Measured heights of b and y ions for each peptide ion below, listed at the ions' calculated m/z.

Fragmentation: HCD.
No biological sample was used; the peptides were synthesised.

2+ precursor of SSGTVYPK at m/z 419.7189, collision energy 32
147.113 23 <y1>
175.071 24 <b2>
232.093 1 <b3>
244.166 100 <y2>
304.176 1 <y5^2>
333.140 1 <b4>
407.229 36 <y3>
506.297 10 <y4>
607.345 7 <y5>
664.366 38 <y6>
751.398 10 <y7>

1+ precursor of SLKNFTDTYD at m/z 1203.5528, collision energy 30
443.261 100 <b4>
590.330 91 <b5>
691.377 51 <b6>
806.404 61 <b7>
907.452 47 <b8>
1003.437 97 <y8>
1070.515 41 <b9>

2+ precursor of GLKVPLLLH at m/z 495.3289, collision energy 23
156.077 7 <y1>
171.113 1 <b2>
269.161 2 <y2>
299.208 2 <b3>
382.245 1 <y3>
398.276 8 <b4>
410.276 4 <y7^2>
466.818 1 <y8^2>
495.329 100 <y4>
592.382 12 <y5>
608.413 1 <b6>
691.450 5 <y6>
721.497 1 <b7>
819.545 1 <y7>
834.581 4 <b8>

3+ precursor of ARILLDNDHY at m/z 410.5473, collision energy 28
182.081 3 <y1>
227.660 2 <b4^2>
228.146 12 <b2>
284.202 1 <b5^2>
319.140 17 <y2>
332.122 1 <y5^2>
341.230 34 <b3>
388.664 1 <y6^2>
434.167 6 <y3>
454.314 100 <b4>
548.210 18 <y4>
567.398 12 <b5>
663.237 54 <y5>
682.425 4 <b6>
776.321 10 <y6>
889.405 1 <y7>

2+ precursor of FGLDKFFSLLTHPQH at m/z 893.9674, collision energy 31
156.077 45 <y1>
205.097 13 <b2>
284.135 7 <y2>
318.181 11 <b3>
381.188 100 <y3>
433.208 25 <b4>
518.247 17 <y4>
561.303 20 <b5>
619.295 21 <y5>
677.867 8 <y11^2>
708.372 31 <b6>
732.379 17 <y6>
735.380 8 <y12^2>
791.922 4 <y13^2>
816.433 8 <b14^2>
820.433 4 <y14^2>
845.463 10 <y7>
855.440 11 <b7>
932.495 27 <y8>
1055.556 8 <b9>
1079.563 39 <y9>
1168.640 7 <b10>
1226.632 36 <y10>
1354.727 6 <y11>
1406.747 15 <b12>

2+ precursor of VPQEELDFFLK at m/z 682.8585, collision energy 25
147.113 4 <y1>
197.128 6 <b2>
260.197 3 <y2>
325.187 2 <b3>
407.265 2 <y3>
454.230 2 <b4>
554.334 6 <y4>
583.272 2 <b5>
584.798 4 <y9^2>
633.324 100 <y10^2>
669.361 3 <y5>
696.356 1 <b6>
782.445 4 <y6>
811.383 4 <b7>
911.487 5 <y7>
958.452 2 <b8>
1040.530 10 <y8>
1105.520 2 <b9>
1168.589 10 <y9>
1218.604 1 <b10>
1265.641 2 <y10>

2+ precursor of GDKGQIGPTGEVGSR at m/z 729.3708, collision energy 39
173.056 4 <b2>
175.119 14 <y1>
301.151 6 <b3>
319.172 9 <y3>
358.172 12 <b4>
401.706 1 <y8^2>
418.241 20 <y4>
486.231 11 <b5>
547.283 3 <y5>
599.315 2 <b6>
604.305 7 <y6>
705.353 4 <y7>
802.405 31 <y8>
859.427 100 <y9>
972.511 41 <y10>
1100.569 7 <y11>
1157.591 25 <y12>

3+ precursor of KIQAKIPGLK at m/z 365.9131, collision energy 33
147.113 29 <y1>
159.113 1 <y3^2>
207.639 27 <y4^2>
242.186 7 <b2>
260.197 17 <y2>
285.192 2 <b5^2>
317.218 30 <y3>
341.734 1 <b6^2>
363.747 1 <y7^2>
370.245 6 <b3>
414.271 100 <y4>
418.771 8 <b8^2>
427.777 2 <y8^2>
441.282 17 <b4>
484.319 2 <y9^2>
527.355 7 <y5>
569.377 15 <b5>
655.450 2 <y6>
682.461 2 <b6>
726.487 5 <y7>
836.535 1 <b8>
854.546 1 <y8>

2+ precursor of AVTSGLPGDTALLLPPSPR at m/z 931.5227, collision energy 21
171.113 1 <b2>
272.172 2 <y2>
359.193 3 <b4>
416.214 7 <b5>
456.257 2 <y4>
529.298 41 <b6>
553.309 100 <y5>
626.351 1 <b7>
666.393 13 <y6>
667.377 18 <y13^2>
683.372 1 <b8>
723.919 4 <y14^2>
779.477 4 <y7>
795.946 1 <y16^2>
798.399 2 <b9>
846.470 5 <y17^2>
892.561 3 <y8>
899.447 2 <b10>
963.599 2 <y9>
970.484 2 <b11>
1064.646 2 <y10>
1083.568 3 <b12>
1179.673 2 <y11>
1196.652 8 <b13>
1236.695 3 <y12>
1309.736 32 <b14>
1333.747 84 <y13>
1446.832 2 <y14>
1503.842 2 <b16>
1503.853 2 <y15>
1590.874 2 <b17>
1590.885 2 <y16>

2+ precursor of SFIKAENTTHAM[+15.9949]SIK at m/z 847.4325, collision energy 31
147.113 20 <y1>
235.108 99 <b2>
348.192 34 <b3>
494.264 25 <y4>
547.324 37 <b5>
565.301 30 <y5>
673.840 75 <y12^2>
730.382 44 <y13^2>
803.408 43 <y7>
1018.499 28 <y9>
1129.564 33 <b10>
1147.541 48 <y10>
1200.601 18 <b11>
1218.578 100 <y11>
1346.673 32 <y12>

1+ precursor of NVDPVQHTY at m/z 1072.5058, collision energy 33
214.119 11 <b2>
283.129 5 <y2>
329.146 16 <b3>
420.188 65 <y3>
426.198 11 <b4>
525.267 12 <b5>
548.246 21 <y4>
647.315 4 <y5>
653.325 16 <b6>
744.367 100 <y6>
790.384 33 <b7>
859.394 9 <y7>
891.432 19 <b8>

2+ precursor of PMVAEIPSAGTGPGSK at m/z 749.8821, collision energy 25
147.113 3 <y1>
229.101 25 <b2>
328.169 26 <b3>
388.219 3 <y4>
399.206 13 <b4>
445.241 3 <y5>
528.249 41 <b5>
546.288 1 <y6>
603.310 4 <y7>
635.836 1 <y14^2>
641.333 40 <b6>
674.347 4 <y8>
701.356 1 <y15^2>
738.385 2 <b7>
761.379 4 <y9>
825.417 1 <b8>
858.432 100 <y10>
971.516 15 <y11>
1100.558 12 <y12>
1171.595 16 <y13>
1270.664 10 <y14>
1401.704 1 <y15>

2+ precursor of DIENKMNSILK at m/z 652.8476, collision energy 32
147.113 38 <y1>
229.118 100 <b2>
260.197 26 <y2>
358.161 22 <b3>
373.281 2 <y3>
466.711 3 <b8^2>
474.271 13 <y8^2>
538.792 11 <y9^2>
574.356 7 <y5>
595.334 12 <y10^2>
705.396 20 <y6>
833.491 10 <y7>
932.414 7 <b8>
947.534 17 <y8>
1045.498 5 <b9>
1076.577 20 <y9>